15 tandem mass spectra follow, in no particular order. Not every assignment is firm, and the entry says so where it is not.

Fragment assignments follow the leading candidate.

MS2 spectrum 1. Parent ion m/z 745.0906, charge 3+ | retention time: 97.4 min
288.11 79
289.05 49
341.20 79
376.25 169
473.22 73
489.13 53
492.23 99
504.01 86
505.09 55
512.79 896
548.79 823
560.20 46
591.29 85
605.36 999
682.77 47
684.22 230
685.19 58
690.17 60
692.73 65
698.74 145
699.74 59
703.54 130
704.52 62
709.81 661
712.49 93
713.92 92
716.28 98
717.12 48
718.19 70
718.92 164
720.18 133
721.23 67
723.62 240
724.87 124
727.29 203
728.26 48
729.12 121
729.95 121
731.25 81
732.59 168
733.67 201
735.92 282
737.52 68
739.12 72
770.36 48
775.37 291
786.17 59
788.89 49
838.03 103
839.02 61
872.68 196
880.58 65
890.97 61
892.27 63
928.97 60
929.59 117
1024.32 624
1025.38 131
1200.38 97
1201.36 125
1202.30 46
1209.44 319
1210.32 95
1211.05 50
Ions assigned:
mz,ion
376.25,y1 +K[+229.1629]
473.22,y2 +P
684.22,y4 +PN
1024.32,y7 +PEN
512.79,y7(2+)
492.23,b7(2+)
548.79,b8(2+) +L
1209.44,b9 +I
605.36,b9(2+)
718.19,b11(2+) +PE
775.37,b12(2+) +N
929.59,b15(2+) +PNP
727.29,a5
739.12,precursor-H2O(3+)
685.19,y4 iso1
1025.38,y7 iso1
1210.32,b9 iso1
Peptide call: [+229.1629]-THSSLLDLIPENPNPK[+229.1629] (0.80)

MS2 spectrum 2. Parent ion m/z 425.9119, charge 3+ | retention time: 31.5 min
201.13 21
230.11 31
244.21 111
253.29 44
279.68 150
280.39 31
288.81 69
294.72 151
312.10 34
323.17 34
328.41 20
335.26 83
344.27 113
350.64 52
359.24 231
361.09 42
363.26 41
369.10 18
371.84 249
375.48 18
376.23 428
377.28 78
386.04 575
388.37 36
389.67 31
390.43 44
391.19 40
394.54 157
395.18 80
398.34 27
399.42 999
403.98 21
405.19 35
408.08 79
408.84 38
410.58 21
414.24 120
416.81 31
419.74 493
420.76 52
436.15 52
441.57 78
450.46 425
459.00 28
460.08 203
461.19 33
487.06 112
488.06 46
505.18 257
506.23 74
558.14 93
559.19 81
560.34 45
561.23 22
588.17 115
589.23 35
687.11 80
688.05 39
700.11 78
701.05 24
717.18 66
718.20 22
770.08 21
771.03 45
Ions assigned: none
Peptide call: no peptide assigned

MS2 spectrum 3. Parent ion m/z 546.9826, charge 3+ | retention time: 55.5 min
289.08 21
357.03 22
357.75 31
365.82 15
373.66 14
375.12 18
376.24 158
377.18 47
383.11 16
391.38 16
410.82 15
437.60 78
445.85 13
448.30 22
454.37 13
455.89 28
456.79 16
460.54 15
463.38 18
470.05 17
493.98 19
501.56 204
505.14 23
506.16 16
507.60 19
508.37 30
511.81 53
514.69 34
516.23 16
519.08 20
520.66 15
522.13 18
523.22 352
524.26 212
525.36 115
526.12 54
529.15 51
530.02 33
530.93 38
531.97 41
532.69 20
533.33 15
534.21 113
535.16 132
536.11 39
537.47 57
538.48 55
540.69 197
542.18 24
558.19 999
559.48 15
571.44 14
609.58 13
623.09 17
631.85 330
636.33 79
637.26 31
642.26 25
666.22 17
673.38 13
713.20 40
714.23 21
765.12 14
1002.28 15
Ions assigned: none
Peptide call: unassigned

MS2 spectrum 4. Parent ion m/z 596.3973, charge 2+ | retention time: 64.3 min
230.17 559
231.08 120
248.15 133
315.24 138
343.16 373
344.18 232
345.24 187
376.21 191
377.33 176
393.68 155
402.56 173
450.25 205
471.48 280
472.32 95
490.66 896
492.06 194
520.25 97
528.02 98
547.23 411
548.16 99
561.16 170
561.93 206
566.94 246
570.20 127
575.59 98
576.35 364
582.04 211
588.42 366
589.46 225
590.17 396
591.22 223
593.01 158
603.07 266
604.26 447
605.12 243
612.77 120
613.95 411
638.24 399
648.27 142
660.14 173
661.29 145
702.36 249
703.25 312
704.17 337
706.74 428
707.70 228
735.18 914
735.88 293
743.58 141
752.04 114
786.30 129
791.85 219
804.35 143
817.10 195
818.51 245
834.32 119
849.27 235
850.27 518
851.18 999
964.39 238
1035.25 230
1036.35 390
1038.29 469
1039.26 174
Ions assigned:
mz,ion
376.21,y1 +K[+229.1629]
702.36,y5
849.27,y6 +F
343.16,b1 +[+229.1629]-L
703.25,b5
315.24,a1
561.16,a3
Peptide call: [+229.1629]-LFVGGIK[+229.1629] (0.50)

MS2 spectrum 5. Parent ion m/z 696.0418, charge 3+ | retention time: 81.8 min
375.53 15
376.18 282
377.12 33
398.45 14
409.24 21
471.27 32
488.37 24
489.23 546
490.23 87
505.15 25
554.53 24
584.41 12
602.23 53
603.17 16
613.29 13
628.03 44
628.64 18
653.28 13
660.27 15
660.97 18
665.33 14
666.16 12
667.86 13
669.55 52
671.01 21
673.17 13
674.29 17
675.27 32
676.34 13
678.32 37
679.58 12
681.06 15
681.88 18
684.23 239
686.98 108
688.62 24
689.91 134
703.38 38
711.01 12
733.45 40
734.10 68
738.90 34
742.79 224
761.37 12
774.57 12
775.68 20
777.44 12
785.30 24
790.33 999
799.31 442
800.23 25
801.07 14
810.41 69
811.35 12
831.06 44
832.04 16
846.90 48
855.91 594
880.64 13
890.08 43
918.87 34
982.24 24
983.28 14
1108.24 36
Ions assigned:
mz,ion
376.18,y1 +K[+229.1629]
489.23,y2 +L
602.23,y3 +L
703.38,y4 +T
505.15,b2 +[+229.1629]-QF
1108.24,b7
742.79,b10(2+) +FQT
799.31,b11(2+) +L
855.91,b12(2+) +L
471.27,y2-H2O
790.33,b11-H2O(2+)
846.90,b12-H2O(2+)
689.91,precursor-H2O(3+)
377.12,y1 iso1
603.17,y3 iso1
Peptide call: [+229.1629]-QFEESEEFQTLLK[+229.1629] (0.98)
Monoisotopic mass: 2085.1036 Da; Error: -0.0 ppm; Intensity explained: 70%; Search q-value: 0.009; Protein: BMP/retinoic acid-inducible neural-specific protein 2 (Brinp2, Q6DFY8); Position in protein: 333-345

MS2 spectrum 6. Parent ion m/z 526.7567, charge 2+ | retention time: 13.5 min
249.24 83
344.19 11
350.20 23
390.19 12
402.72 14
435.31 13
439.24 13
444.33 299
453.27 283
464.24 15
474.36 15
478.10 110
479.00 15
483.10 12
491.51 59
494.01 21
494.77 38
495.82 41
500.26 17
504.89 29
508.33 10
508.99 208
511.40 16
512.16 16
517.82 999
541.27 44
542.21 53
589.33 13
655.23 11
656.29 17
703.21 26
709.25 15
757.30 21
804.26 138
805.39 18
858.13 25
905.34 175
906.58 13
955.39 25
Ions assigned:
mz,ion
249.24,y2 +TE
350.20,y3 +T
703.21,b5
804.26,b6 +T
905.34,b7 +T
517.82,precursor-H2O(2+)
805.39,b6 iso1
Peptide call: [+229.1629]-NTGSNTTE (0.75)

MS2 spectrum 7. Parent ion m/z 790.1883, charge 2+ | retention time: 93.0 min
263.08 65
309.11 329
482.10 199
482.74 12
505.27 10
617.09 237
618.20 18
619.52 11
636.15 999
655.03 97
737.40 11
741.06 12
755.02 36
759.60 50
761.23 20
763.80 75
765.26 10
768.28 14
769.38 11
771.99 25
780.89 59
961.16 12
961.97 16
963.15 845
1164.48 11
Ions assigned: none
Peptide call: none found

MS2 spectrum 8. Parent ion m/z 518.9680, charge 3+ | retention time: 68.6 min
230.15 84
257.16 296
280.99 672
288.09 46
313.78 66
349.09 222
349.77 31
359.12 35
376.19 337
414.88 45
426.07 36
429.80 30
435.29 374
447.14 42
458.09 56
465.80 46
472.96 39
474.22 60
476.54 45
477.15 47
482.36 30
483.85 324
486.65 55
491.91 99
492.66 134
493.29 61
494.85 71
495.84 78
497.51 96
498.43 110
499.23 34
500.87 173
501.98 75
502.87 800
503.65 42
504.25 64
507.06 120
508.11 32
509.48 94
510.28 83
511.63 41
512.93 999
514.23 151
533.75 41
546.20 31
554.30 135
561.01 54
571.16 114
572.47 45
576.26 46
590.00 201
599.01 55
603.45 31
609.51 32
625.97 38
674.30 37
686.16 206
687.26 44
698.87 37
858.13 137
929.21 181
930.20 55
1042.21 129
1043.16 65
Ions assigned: none
Peptide call: unidentified

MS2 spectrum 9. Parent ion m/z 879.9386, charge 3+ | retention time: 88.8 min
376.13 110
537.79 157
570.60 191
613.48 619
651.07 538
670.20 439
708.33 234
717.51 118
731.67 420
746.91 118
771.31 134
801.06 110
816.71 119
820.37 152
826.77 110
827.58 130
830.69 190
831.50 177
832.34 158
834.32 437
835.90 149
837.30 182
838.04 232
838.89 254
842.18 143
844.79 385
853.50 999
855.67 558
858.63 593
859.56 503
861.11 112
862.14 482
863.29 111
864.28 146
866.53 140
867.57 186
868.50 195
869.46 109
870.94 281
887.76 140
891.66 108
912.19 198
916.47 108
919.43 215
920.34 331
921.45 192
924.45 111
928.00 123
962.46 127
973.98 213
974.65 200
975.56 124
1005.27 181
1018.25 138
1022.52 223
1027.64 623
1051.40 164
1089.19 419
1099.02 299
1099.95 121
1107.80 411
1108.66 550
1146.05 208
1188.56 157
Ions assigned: none
Peptide call: unidentified

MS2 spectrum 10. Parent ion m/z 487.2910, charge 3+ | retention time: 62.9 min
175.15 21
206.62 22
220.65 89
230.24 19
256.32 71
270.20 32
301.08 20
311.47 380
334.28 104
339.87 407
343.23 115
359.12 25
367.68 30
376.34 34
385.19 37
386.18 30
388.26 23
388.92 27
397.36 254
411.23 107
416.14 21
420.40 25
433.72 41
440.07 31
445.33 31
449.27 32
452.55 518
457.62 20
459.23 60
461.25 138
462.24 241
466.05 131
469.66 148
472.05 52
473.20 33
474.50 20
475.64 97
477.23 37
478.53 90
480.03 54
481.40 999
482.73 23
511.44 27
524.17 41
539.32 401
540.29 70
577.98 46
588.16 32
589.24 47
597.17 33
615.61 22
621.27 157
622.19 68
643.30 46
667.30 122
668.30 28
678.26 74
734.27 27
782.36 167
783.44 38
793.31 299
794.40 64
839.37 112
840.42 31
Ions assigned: none
Peptide call: no peptide assigned

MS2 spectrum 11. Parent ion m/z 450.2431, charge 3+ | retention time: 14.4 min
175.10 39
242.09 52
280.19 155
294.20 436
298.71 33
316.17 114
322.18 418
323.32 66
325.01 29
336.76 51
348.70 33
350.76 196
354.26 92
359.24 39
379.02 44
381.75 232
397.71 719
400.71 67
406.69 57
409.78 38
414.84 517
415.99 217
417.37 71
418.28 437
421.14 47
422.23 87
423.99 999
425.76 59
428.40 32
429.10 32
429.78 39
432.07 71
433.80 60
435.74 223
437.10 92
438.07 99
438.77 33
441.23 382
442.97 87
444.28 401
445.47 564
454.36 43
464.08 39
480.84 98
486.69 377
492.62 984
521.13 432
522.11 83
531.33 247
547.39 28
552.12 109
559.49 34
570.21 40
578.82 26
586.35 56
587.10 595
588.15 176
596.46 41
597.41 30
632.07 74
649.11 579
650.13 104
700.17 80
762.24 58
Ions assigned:
mz,ion
175.10,y1 +R
464.08,y4 +STT
521.13,y5 +G
649.11,y6 +Q
325.01,y6(2+)
762.24,y7 +I
381.75,y7(2+)
587.10,b3 +[+229.1629]-GYH
294.20,b3(2+)
700.17,b4 +I
350.76,b4(2+)
414.84,b5(2+) +Q
442.97,b6(2+) +G
486.69,b7(2+) +S
316.17,y6-H2O(2+)
432.07,b2-H2O
422.23,a2
444.28,precursor-H2O(3+)
522.11,y5 iso1
588.15,b3 iso1
650.13,y6 iso1
Peptide call: [+229.1629]-GYHIQGSTTR (0.75)

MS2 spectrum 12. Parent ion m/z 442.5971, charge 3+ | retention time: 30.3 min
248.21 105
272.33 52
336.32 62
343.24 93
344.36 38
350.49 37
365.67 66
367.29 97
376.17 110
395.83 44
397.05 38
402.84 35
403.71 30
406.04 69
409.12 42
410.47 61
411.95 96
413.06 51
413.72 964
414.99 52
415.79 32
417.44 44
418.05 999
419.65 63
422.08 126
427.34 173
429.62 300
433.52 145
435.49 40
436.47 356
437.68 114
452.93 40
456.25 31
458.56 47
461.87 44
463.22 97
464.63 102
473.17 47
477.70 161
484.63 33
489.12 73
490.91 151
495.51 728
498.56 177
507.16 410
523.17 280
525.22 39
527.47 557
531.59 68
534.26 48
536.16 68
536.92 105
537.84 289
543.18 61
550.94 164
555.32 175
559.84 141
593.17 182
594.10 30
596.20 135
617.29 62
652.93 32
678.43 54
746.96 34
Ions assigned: none
Peptide call: no confident match

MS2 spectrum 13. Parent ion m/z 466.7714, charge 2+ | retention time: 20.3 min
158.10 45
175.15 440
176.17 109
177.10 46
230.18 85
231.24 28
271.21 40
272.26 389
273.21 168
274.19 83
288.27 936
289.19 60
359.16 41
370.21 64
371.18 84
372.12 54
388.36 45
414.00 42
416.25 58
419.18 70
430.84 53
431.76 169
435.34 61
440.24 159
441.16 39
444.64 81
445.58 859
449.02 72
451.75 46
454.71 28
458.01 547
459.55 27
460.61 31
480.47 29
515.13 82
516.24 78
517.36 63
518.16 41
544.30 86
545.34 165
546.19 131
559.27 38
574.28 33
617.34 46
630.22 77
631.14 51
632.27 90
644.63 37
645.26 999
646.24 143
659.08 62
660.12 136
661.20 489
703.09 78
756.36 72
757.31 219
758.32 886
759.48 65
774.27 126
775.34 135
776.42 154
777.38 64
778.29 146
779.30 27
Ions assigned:
mz,ion
175.15,y1 +R
288.27,y2 +L
574.28,y6
359.16,b1 +[+229.1629]-E
416.25,b2 +G
645.26,b5 +ATG
758.32,b6 +L
158.10,y1-NH3
271.21,y2-NH3
388.36,a2
458.01,precursor-H2O(2+)
646.24,b5 iso1
759.48,b6 iso1
Peptide call: [+229.1629]-EGATGLR (0.50); [+229.1629]-EGTGALR (0.10)

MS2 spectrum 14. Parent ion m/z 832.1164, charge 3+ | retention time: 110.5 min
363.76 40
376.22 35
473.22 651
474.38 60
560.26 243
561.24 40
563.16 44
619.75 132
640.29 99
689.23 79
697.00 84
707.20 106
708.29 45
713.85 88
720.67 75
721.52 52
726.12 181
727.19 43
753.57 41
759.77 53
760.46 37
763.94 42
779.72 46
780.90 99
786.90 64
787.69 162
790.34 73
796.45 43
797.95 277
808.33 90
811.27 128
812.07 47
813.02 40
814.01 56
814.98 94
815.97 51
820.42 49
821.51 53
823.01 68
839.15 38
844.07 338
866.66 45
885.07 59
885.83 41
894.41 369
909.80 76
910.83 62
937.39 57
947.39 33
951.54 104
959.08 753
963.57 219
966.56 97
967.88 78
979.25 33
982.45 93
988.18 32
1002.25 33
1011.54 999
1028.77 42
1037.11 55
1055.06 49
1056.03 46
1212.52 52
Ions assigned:
mz,ion
376.22,y1 +K[+229.1629]
473.22,y2 +P
560.26,y3 +S
707.20,y4 +F
808.33,y5 +T
787.69,b12(2+)
844.07,b13(2+) +I
894.41,b14(2+) +T
967.88,b15(2+) +F
1011.54,b16(2+) +S
790.34,y5-H2O
959.08,b15-H2O(2+)
619.75,y9(2+) or b9-H2O(2+)
474.38,y2 iso1
561.24,y3 iso1
708.29,y4 iso1
Peptide call: [+229.1629]-LC[+57.0215]PDDLITVMDAITFSPK[+229.1629] (0.90)
Monoisotopic mass: 2493.3265 Da; Error: +0.4 ppm; Intensity explained: 56%; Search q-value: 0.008; Protein: Neuroblastoma amplified sequence (Nbas, E9Q411); Position in protein: 1872-1889

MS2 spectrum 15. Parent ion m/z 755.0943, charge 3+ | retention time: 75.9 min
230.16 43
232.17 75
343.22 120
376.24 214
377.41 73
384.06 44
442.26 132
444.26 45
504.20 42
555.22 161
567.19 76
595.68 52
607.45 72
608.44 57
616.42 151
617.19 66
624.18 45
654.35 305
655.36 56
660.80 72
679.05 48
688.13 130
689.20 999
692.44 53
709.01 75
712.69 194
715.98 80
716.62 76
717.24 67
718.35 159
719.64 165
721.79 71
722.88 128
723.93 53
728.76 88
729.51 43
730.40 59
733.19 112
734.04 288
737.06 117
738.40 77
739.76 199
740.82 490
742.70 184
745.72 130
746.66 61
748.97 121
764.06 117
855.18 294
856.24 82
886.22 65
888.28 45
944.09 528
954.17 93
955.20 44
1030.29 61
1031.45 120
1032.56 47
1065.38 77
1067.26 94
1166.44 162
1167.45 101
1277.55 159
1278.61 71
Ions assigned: none
Peptide call: unassigned

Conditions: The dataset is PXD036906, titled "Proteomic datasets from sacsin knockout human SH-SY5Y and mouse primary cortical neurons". The biological source of the sample is Mus musculus. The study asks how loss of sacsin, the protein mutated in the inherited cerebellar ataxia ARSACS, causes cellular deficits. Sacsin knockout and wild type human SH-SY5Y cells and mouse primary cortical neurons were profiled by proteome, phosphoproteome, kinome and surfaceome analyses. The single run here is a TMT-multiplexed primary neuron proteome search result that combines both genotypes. Protein cleavage by trypsin. Fragmentation by CID. Expect fragment mass errors of up to 0.5 m/z.